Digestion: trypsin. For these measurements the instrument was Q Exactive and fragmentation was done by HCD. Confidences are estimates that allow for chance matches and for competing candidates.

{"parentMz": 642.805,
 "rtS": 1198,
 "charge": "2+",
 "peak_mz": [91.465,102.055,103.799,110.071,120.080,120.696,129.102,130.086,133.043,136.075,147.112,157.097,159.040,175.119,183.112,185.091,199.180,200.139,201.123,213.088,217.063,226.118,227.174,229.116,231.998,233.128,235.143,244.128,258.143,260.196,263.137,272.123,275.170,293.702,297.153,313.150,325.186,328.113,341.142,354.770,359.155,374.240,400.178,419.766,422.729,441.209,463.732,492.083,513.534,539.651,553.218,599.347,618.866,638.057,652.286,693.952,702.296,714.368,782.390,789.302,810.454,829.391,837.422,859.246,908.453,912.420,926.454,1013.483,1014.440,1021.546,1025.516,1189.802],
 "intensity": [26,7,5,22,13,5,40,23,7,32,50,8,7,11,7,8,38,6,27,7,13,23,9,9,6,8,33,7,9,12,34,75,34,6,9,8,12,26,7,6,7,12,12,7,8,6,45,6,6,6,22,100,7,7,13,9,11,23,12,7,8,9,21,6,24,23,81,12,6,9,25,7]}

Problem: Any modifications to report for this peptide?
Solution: Yes. The peptide carries the following: carbamylation on the N-terminus.

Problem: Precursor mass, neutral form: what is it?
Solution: Applying (m/z − 1.00728) × 2 yields 1283.595 Da.

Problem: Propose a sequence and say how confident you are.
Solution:
* (+43.01)-DLSPDDPQVQK (0.85)

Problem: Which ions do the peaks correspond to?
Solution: 147.112: y1; 275.170: y2; 374.240: y3; 599.347: y5; 714.368: y6; 829.391: y7; 926.454: y8; 463.732: y8^2; 1013.483: y9; 159.040: b1; 272.123: b2; 359.155: b3; 129.102: y1-18; 130.086: y1-17; 258.143: y2-17; 908.453: y8-18; 341.142: b3-18; 553.218: b5-18; 244.128: a2; 157.097: internal SP-28; 183.112: internal LS-18; 185.091: internal SP; 201.123: internal LS; 213.088: internal PD; 226.118: internal PQ; 325.186: internal PQV; 328.113: internal PDD

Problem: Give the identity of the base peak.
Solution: The peak at m/z 599.347 comes from y5, that is, the last 5 residues (PQVQK), charge 1+.